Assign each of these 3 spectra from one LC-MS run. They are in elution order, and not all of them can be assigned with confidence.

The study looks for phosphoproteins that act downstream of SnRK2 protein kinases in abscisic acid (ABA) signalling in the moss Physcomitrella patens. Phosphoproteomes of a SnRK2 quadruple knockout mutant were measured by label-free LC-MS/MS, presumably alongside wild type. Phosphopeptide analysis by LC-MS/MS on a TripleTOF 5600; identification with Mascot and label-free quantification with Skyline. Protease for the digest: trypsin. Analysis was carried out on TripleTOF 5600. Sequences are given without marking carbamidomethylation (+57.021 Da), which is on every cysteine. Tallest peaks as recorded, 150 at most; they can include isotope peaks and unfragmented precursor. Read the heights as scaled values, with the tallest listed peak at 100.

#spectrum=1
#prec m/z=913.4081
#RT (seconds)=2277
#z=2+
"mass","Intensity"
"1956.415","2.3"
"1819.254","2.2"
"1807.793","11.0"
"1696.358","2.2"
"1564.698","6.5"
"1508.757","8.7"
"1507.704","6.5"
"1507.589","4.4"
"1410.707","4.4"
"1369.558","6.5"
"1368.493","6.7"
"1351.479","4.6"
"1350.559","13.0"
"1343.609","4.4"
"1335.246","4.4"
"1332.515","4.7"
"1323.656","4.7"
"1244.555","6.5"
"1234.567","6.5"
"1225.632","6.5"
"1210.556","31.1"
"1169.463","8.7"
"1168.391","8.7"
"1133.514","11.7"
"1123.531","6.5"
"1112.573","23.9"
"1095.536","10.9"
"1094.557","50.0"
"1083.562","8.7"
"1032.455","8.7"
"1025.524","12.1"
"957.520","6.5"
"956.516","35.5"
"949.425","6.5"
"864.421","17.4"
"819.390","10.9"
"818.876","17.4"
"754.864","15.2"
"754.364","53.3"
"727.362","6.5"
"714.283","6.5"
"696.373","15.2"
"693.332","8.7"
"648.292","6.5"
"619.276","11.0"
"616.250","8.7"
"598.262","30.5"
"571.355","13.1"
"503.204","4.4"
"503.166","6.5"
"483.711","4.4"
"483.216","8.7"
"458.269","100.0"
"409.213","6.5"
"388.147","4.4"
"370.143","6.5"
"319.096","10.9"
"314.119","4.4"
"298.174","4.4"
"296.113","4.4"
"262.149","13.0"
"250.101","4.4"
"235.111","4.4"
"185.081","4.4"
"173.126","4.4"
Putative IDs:
1. (+42.01)-M(+15.99)EPSISS(+79.97)PNSSLPVSR (0.98)
Monoisotopic mass: 1824.7965 Da | Matched intensity: 54% | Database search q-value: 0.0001
Assignments:
y4 458.269
y14^2 754.364
y9 956.516
y11 1210.556
b5-H2O 598.262
y11-H3PO4 1112.573
y15^2 818.876
precursor-H3PO4^2 864.421
y14^2 isotope 754.864
y5 571.355
y2 262.149
y10-H3PO4 1025.524
b2 319.096
y9 isotope 957.520
y10 1123.531
y12-H3PO4 1225.632
y14 1507.704
y12 1323.656
int PSI 298.174
a3 388.147

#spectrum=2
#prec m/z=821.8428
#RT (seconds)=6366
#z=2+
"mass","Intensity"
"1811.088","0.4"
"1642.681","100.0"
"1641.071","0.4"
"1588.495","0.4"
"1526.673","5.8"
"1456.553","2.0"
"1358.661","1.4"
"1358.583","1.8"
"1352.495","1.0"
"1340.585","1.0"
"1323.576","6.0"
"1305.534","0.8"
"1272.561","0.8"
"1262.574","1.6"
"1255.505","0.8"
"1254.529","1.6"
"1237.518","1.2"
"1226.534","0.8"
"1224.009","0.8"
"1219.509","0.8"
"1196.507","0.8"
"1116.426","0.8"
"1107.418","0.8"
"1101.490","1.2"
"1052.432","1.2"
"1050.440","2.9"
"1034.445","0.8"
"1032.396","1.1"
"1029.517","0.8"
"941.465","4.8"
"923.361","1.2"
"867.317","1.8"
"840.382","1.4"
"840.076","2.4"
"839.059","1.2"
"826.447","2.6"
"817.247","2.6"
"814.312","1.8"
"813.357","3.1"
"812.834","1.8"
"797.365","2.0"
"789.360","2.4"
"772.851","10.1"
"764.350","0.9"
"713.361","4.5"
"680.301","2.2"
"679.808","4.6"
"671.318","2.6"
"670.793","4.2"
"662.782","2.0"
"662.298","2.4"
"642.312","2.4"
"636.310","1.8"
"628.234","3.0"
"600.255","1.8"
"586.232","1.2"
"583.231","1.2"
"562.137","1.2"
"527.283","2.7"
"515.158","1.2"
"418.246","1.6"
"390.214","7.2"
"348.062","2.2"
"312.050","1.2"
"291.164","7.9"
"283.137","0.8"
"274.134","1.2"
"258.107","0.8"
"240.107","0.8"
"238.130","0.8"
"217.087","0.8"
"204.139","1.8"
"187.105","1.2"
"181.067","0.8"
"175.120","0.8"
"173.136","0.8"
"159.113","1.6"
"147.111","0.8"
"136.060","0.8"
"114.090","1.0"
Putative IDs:
1. SVSS(+79.97)TCDLADHVSGK (0.60)
2. SVSST(+79.97)CDLADHVSGK (0.20)
3. SVS(+79.97)STCDLADHVSGK (0.20)
The peaks do not settle the modification site.
Assignments, assuming the first:
precursor-H3PO4^2 772.851
y3 291.164
y9 941.465
y13-H3PO4^2 679.808
y7 713.361
y5 527.283
b7 817.247
y8 826.447
y6 642.312
y13 1456.553
precursor-H2O^2 812.834
y13-H3PO4 1358.583
a2 159.113
b12-H3PO4 1254.529
b2 187.105
b3 274.134
y10 1101.490
b12 1352.495
y1 147.111

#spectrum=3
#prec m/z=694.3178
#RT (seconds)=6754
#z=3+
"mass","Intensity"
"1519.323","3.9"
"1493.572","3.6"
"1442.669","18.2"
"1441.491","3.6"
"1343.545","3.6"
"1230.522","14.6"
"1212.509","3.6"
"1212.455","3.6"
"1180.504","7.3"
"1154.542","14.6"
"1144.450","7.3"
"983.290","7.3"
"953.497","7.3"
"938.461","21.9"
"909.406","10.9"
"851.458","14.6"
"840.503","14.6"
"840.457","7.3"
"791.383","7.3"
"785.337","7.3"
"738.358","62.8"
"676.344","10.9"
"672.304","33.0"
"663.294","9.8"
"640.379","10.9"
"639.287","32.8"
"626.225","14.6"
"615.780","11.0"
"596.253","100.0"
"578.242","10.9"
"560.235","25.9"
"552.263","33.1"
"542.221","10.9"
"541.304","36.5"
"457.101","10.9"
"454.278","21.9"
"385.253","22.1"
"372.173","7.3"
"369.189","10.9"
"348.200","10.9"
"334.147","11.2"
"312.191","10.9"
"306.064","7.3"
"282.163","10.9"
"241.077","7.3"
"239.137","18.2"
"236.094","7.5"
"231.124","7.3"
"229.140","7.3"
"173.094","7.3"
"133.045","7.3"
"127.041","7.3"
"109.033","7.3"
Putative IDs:
1. KHEEAATCSESLVSS(+79.97)PLR (0.90)
Monoisotopic mass: 2079.9296 Da | Matched intensity: 50% | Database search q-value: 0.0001
Assignments:
y6 738.358
y5-H3PO4 541.304
y4 552.263
b12^2 672.304
y5 639.287
y3 385.253
y4-H3PO4 454.278
y8 938.461
b13 1442.669
y8-H3PO4 840.503
y7 851.458
y10 1154.542
b11 1230.522
y6-H3PO4 640.379
b8-H2O 909.406
b12-H2O^2 663.294
imm. C(cam) 133.045
int AT 173.094
b11-H2O 1212.509